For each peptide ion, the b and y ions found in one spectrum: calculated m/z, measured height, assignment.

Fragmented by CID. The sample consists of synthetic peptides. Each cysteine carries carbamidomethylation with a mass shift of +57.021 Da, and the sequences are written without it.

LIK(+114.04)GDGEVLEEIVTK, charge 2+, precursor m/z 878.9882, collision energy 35
347.229 4 y3
460.313 5 y4
469.313 22 b3
526.335 2 b4
584.814 1 b10++
589.356 6 y5
641.362 5 b5
698.383 1 b6
718.398 9 y6
765.904 100 y13++
805.935 1 b14++
822.446 15 y14++
827.426 6 b7
831.482 14 y7
926.494 5 b8
930.551 11 y8
1039.578 4 b9
1059.593 3 y9
1116.615 18 y10
1168.621 4 b10
1231.642 9 y11
1288.663 56 y12
1297.663 4 b11
1410.747 5 b12
1509.816 5 b13
1530.801 5 y13
1610.864 1 b14

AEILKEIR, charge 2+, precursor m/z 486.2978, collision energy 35
175.119 7 y1
201.087 30 b2
273.174 3 y4++
288.203 92 y2
314.171 36 b3
329.716 7 y5++
386.258 100 y6++
399.242 8 b7++
417.246 33 y3
427.255 18 b4
450.779 23 y7++
545.341 64 y4
555.350 7 b5
658.425 61 y5
684.393 54 b6
771.509 22 y6
797.477 4 b7

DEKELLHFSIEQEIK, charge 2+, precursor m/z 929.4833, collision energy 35
373.172 2 b3
389.239 2 y3
423.732 2 y7++
497.266 1 y8++
502.214 9 b4
506.759 1 b8++
517.298 10 y4
550.275 1 b9++
565.796 1 y9++
615.298 10 b5
622.338 1 y10++
646.341 12 y5
671.338 3 b11++
678.880 2 y11++
728.383 22 b6
735.367 8 b12++
743.401 14 y12++
759.425 9 y6
799.888 20 b13++
807.448 39 y13++
846.457 48 y7
856.430 40 b14++
865.441 70 b7
871.970 53 y14++
993.525 64 y8
1012.510 35 b8
1099.542 8 b9
1130.584 100 y9
1212.626 12 b10
1243.668 39 y10
1341.668 16 b11
1356.752 20 y11
1469.727 5 b12
1485.795 8 y12
1598.770 13 b13
1711.854 5 b14

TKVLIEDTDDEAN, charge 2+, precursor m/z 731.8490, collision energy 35
230.150 8 b2
329.218 9 b3
333.140 2 y3
342.718 5 b6++
400.232 2 b7++
442.302 40 b4
448.167 1 y4
450.755 1 b8++
508.269 10 b9++
555.386 100 b5
563.194 4 y5
565.782 6 b10++
630.304 3 b11++
664.242 51 y6
665.822 16 b12++
681.325 6 y12++
684.429 44 b6
779.269 11 y7
799.456 21 b7
900.504 3 b8
908.312 52 y8
1015.531 3 b9
1021.396 29 y9
1134.480 7 y10
1233.548 7 y11

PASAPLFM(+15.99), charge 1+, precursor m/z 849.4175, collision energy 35
313.122 14 y2
327.166 2 b4
424.219 2 b5
426.206 2 y3
523.258 100 y4
537.303 6 b6
594.296 12 y5
681.328 5 y6
684.372 34 b7

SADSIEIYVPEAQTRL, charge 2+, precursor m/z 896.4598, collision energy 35
389.251 1 y3
474.219 1 b5
517.309 2 y4
588.346 6 y5
603.262 4 b6
716.346 7 b7
717.389 5 y6
814.442 100 y7
830.912 5 b15++
879.409 9 b8
913.510 25 y8
978.478 21 b9
1076.573 29 y9
1189.658 7 y10
1318.700 7 y11

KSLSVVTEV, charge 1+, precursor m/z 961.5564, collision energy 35
329.218 2 b3
416.250 4 b4
447.245 2 y4
515.319 24 b5
614.387 63 b6
715.435 35 b7
746.429 2 y7
833.461 2 y8
844.477 100 b8

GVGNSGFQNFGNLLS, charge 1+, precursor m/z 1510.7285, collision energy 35
472.215 1 b6
619.283 1 b7
650.351 3 y6
747.342 8 b8
764.394 9 y7
861.385 14 b9
892.452 13 y8
1008.453 18 b10
1039.521 3 y9
1065.475 7 b11
1096.542 6 y10
1179.518 16 b12
1183.574 11 y11
1292.602 55 b13
1297.617 5 y12
1354.639 67 y13
1405.686 100 b14

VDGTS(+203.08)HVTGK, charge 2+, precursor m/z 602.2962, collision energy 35
204.134 16 y2
495.249 6 y8++
500.733 68 b8++
1000.458 100 b8

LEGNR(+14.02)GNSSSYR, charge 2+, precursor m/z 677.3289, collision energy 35
243.134 2 b2
321.172 3 b6++
338.182 2 y2
414.198 1 b4
425.214 3 y3
470.733 4 y8++
508.741 1 b10++
512.246 5 y4
527.755 3 y9++
556.266 100 y10++
584.315 8 b5
590.273 2 b11++
599.278 6 y5
620.787 3 y11++
641.337 6 b6
713.321 3 y6
755.379 2 b7
770.343 27 y7
842.411 2 b8
929.444 3 b9
1016.476 5 b10
1179.539 10 b11

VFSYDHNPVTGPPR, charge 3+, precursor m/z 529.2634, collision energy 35
247.144 10 b2
264.150 3 y5++
272.172 2 y2
334.176 2 b3
362.211 4 y7++
369.224 11 y3
426.246 19 y4
432.188 2 b7++
480.714 17 b8++
487.762 1 y9++
545.275 2 y10++
580.772 8 b10++
609.283 7 b11++
626.362 5 y6
670.323 100 y12++
723.415 2 y7
743.857 4 y13++
863.368 3 b7
960.421 2 b8
1059.489 2 b9